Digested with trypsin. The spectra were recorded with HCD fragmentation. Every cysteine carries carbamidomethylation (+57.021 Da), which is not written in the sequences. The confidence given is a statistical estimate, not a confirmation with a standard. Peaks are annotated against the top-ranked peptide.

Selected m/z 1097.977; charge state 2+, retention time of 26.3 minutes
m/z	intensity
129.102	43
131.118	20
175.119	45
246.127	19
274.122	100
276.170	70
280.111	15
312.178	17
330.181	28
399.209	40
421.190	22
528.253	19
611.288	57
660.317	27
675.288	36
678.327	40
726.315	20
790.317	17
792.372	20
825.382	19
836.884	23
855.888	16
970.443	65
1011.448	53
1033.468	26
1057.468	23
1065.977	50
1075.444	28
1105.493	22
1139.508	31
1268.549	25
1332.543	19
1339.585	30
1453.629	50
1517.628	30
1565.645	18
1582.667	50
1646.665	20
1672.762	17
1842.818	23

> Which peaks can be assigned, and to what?
175.119 (y1); 312.178 (y2); 399.209 (y3); 528.253 (y4); 675.288 (y5); 790.317 (y6); 1075.444 (y9); 1332.543 (y11); 1517.628 (y13); 1646.665 (y14); 274.122 (b2); 421.190 (b3); 678.327 (b5); 792.372 (b6); 611.288 (y5-CH4SO); 726.315 (y6-CH4SO); 825.382 (y7-CH4SO); 1011.448 (y9-CH4SO); 1139.508 (y10-CH4SO); 1268.549 (y11-CH4SO); 1339.585 (y12-CH4SO); 1453.629 (y13-CH4SO); 1582.667 (y14-CH4SO); 660.317 (b5-H2O); 246.127 (a2); 1065.977 (prec-CH4SO++)

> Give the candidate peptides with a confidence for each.
LCFKENAEQGEVDM[Oxidation]ESHR
Probability: 99%